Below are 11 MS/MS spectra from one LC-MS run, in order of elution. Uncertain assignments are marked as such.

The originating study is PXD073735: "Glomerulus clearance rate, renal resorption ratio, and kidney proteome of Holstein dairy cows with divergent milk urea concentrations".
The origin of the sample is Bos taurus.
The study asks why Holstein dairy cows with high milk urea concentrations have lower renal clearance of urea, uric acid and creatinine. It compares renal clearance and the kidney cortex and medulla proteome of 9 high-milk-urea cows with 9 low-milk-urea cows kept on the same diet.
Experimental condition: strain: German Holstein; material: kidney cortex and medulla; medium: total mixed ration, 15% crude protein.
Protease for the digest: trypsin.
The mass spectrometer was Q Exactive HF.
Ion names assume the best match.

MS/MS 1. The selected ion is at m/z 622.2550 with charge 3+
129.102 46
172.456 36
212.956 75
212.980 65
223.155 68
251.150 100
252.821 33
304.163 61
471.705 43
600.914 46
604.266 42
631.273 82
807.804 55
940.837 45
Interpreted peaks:
a_2	223.155
b_2	251.150
y_2	304.163
y_5-CH4SO	631.273
y_13++	807.804
ID: HLESSDEDEKM[Oxidation]DEER [60%]

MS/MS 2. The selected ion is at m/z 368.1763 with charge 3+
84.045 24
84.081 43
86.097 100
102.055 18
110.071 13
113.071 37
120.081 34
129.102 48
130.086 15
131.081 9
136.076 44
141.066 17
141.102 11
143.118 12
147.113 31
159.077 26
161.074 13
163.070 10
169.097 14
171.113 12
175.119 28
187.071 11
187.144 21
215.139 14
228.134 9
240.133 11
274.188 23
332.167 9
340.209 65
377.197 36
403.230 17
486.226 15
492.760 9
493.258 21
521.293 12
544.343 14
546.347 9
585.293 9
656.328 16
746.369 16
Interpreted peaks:
Imm-E-H2O	84.045
Imm-E	102.055
Imm-H	110.071
Imm-Y	136.076
a_2	159.077
y_1	175.119
b_2	187.071
y_6++	377.197
y_3	486.226
y_4	585.293
y_5	656.328
ID: GEYPAVHC[Propionamide]R [99%]
Formula: C47H71N15O14S
Order not fixed by the main ion series: G1-E2, H7-C8

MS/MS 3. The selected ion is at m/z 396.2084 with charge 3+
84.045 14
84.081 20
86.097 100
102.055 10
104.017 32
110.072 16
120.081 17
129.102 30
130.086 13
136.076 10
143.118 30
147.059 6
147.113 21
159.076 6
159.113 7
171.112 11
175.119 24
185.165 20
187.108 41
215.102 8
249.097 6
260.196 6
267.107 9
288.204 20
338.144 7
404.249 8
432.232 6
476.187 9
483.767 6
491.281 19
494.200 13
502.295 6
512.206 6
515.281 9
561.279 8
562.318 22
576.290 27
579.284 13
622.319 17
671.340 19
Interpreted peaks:
Imm-E-H2O	84.045
Imm-K-NH3	84.081
Imm-L/I	86.097
a_1	102.055
Imm-H	110.072
y_1-H2O	129.102
y_1-NH3	130.086
y_1	147.113
y_3++	159.113
b_2-H2O	249.097
y_2	260.196
b_2	267.107
b_3	338.144
y_4	404.249
y_5	491.281
b_5-H2O	494.200
b_5	512.206
y_6	562.318
ID: EHASSLASSGLK [99%]
Formula: C49H83N15O19
Order not fixed by the main ion series: E1-H2

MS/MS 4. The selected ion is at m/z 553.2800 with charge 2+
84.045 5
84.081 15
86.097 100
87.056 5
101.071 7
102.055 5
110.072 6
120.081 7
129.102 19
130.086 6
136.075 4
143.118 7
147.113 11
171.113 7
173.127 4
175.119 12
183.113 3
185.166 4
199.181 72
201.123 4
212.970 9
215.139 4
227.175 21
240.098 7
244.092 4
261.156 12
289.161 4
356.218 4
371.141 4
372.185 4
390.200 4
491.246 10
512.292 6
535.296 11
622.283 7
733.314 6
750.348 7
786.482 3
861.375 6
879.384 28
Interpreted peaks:
Imm-E-H2O	84.045
Imm-K-NH3	84.081
Imm-L/I	86.097
Imm-N	87.056
Imm-Q	101.071
Imm-E	102.055
y_1-H2O	129.102
y_1-NH3	130.086
y_1	147.113
a_2	199.181
b_2	227.175
internal-EN	244.092
y_2	261.156
b_3	356.218
y_3-H2O	372.185
y_3	390.200
y_4	491.246
y_5	622.283
y_6-NH3	733.314
y_6	750.348
y_7-H2O	861.375
y_7	879.384
ID: LIEQMTENK [99%]
Formula: C46H80N12O17S
Order not fixed by the main ion series: none

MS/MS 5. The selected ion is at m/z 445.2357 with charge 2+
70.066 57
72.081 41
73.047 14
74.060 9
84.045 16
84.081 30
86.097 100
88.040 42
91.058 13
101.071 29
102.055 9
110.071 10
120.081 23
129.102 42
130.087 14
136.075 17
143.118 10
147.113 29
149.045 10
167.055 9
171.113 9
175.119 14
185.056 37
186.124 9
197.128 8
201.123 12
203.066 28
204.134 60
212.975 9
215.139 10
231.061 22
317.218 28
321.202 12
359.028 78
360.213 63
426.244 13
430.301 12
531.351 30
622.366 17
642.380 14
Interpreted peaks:
Imm-T	74.060
Imm-Q-NH3	84.045
Imm-K-NH3	84.081
Imm-L/I	86.097
a_1	88.040
Imm-Q	101.071
y_1-H2O	129.102
y_1-NH3	130.087
y_1	147.113
y_2-H2O	186.124
a_2	203.066
y_2	204.134
b_2	231.061
y_3	317.218
y_6-H2O++	321.202
y_4	430.301
y_5	531.351
y_6-NH3	642.380
ID: DDQTLLGK [99%]
Formula: C37H64N10O15
Order not fixed by the main ion series: none

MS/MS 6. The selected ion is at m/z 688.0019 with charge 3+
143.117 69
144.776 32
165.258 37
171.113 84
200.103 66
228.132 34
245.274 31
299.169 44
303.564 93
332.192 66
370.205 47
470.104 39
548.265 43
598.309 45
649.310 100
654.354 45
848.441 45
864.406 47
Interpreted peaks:
a_2	143.117
b_2	171.113
internal-AQ	200.103
internal-QV	228.132
internal-VAQ	299.169
y_4	332.192
b_4	370.205
y_6	548.265
b_6	598.309
y_7	649.310
y_9	864.406
ID: AVAQVEPVTTSDSQTTDGAGK [90%]
Formula: C84H140N24O36
Order not fixed by the main ion series: A1-V2, A3-Q4, V5-E6, P7-D12, S13-Q14, T16-D17, G18-K21

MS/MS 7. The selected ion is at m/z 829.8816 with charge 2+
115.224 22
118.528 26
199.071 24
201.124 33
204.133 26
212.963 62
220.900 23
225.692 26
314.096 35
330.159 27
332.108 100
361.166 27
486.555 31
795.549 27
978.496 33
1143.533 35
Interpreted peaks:
b_2-H2O	199.071
b_3-H2O	314.096
b_3	332.108
y_9-CH4SO	978.496
y_10	1143.533
ID: DTDLATTM[Oxidation]FEAGKDK [60%]

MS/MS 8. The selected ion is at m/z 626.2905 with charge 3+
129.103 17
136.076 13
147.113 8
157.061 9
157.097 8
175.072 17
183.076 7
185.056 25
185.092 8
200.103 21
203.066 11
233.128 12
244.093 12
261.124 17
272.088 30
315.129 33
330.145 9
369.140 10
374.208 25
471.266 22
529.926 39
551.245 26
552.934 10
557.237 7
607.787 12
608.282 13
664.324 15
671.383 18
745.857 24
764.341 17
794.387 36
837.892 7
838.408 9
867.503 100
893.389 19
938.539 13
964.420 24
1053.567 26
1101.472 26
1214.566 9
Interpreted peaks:
y_1-H2O	129.103
Imm-Y	136.076
y_1	147.113
internal-SP-CO	157.097
a_2	175.072
b_2-H2O	185.056
internal-SP	185.092
b_2	203.066
internal-PY-CO	233.128
internal-EN	244.093
internal-PY	261.124
b_3-H2O	272.088
b_4-H2O	369.140
internal-PYL	374.208
y_14+++	529.926
y_10++	551.245
y_11++	607.787
y_12++	664.324
y_13++	745.857
y_7	764.341
y_14++	794.387
y_15++	837.892
y_8	893.389
y_9	964.420
y_10	1101.472
y_11	1214.566
ID: DSSPYLIHAEGSEENTK [99%]
Formula: C79H121N21O32
Order not fixed by the main ion series: D1-S2, G11-T16
Probable second peptide in the scan: AQDAPVSLPQAR, 2+, precursor 626.83. Ions: b_2 200.103, b_3 315.129, y_4 471.266, y_6 671.383, y_8 867.503, y_9 938.539, y_10 1053.567

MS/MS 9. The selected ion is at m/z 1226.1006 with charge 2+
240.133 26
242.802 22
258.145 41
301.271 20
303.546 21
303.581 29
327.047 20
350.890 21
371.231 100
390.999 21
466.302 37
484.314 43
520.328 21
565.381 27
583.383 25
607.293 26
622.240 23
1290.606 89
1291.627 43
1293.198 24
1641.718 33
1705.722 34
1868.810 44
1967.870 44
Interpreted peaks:
b_3-H2O	240.133
b_3	258.145
b_4	371.231
b_5-H2O	466.302
b_5	484.314
b_6-H2O	565.381
b_6	583.383
y_11	1290.606
y_15	1705.722
y_16	1868.810
y_17	1967.870
ID: ASVLIVYGDQDPM[Oxidation]GQTSFEHLK [90%]
Formula: C108H167N27O36S
Order not fixed by the main ion series: A1-V3, G8-D11, P12-K22

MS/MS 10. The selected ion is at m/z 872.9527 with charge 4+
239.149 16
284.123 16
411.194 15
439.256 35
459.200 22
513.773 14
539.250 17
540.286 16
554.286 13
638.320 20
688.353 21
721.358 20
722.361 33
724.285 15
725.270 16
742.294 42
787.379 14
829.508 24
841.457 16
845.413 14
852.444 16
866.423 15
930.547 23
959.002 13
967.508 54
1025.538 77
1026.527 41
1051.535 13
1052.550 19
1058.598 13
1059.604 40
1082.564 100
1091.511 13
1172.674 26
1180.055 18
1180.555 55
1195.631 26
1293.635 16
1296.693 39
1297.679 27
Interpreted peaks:
internal-PGE	284.123
internal-PLLD	439.256
y_4	540.286
internal-PQGQQV	638.320
b_7-H2O	724.285
b_7-NH3	725.270
b_7	742.294
y_7	841.457
y_18-NH3++	959.002
y_18++	967.508
y_9	1025.538
y_10	1082.564
b_11	1180.555
y_11	1195.631
b_12	1293.635
y_12	1296.693
ID: ENTNPGEPLLDIYVPQGQQVTLGPSSTLFAFR [90%]
Formula: C157H242N40O50
Order not fixed by the main ion series: E1-E7, P8-D11, Y13-V14, P15-V20, P24-S25, S26-L28, F29-R32

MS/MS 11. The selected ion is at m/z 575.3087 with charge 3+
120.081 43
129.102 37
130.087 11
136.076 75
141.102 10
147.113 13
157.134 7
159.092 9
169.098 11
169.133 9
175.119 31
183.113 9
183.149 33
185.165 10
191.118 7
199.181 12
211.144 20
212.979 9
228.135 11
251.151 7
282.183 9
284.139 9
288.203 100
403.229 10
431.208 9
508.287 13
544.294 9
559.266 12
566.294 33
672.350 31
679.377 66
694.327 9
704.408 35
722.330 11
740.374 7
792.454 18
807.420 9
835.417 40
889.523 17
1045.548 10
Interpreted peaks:
Imm-F	120.081
Imm-Y	136.076
Imm-W	159.092
y_1	175.119
a_2	183.149
b_2	211.144
internal-PW	284.139
y_2	288.203
y_3	403.229
internal-PWF	431.208
b_4	544.294
internal-PWFQ	559.266
y_4	566.294
b_5	672.350
y_5	679.377
internal-PWFQY	722.330
y_6	792.454
a_6	807.420
b_6	835.417
y_7	889.523
b_8	1045.548
ID: IPWFQYPIIYDIR [90%]
Formula: C87H122N18O19
Order not fixed by the main ion series: I1-P2, W3-F4